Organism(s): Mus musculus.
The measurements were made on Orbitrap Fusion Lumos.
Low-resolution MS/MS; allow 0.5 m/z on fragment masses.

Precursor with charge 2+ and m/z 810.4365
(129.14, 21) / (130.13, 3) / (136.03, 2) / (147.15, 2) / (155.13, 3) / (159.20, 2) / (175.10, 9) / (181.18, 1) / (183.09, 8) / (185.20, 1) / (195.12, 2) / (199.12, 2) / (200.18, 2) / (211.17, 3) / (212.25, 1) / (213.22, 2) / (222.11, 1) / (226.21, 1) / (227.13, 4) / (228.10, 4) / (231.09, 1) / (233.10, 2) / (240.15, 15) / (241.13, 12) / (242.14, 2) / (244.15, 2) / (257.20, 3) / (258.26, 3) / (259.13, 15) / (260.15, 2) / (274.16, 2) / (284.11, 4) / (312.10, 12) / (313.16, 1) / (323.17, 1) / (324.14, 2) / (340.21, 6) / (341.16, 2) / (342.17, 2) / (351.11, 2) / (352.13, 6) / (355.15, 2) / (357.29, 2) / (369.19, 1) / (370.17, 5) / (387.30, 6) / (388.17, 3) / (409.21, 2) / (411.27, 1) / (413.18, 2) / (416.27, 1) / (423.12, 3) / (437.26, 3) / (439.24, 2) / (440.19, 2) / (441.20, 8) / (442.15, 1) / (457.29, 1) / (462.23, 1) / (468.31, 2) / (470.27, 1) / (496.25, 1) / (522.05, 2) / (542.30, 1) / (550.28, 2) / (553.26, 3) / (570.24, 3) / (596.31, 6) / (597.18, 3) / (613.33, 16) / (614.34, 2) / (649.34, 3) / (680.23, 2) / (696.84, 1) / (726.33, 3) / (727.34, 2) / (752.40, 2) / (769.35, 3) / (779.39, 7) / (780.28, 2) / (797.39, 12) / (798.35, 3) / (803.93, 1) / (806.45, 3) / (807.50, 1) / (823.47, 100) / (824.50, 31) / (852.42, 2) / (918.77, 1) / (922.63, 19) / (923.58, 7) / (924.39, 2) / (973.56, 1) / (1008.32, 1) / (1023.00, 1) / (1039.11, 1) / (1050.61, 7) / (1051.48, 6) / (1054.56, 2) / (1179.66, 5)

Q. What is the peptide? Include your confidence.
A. (-nh3)-QAEEEKVPLPELVR
Est. probability: 99%

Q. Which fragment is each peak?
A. y_1 +R at 175.10, y_3 +LV at 387.30, y_5 +PE at 613.33, y_6 +L at 726.33, y_7 +P at 823.47, y_8 +V at 922.63, y_9 +K at 1050.61, y_10 +E at 1179.66, b_2 +(-nh3)-QA at 183.09, b_3 +E at 312.10, b_4 +E at 441.20, b_5 +E at 570.24, b_7 +KV at 797.39, y_2-NH3 at 257.20, y_3-NH3 at 370.17, y_5-NH3 at 596.31, y_7-NH3 at 806.45, b_4-H2O at 423.12, b_7-H2O at 779.39, a_2 at 155.13, a_3 at 284.11, a_7 at 769.35, b_4 M+1 at 442.15, y_5-NH3 M+1 at 597.18, y_5 M+1 at 614.34, b_7 M+1 at 798.35, y_7-NH3 M+1 at 807.50, y_7 M+1 at 824.50, y_8 M+1 at 923.58, y_9 M+1 at 1051.48

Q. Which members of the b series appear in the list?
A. b2, b3, b4, b5 and b7.

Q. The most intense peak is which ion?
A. mz=823.47; ion=y_7; description=the last 7 residues (PLPELVR), charge 1+

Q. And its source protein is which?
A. Ubiquitin carboxyl-terminal hydrolase 5 (Usp5, P56399), residues 511 to 524.

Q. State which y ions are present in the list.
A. y1, y3, y5, y6, y7, y8, y9 and y10.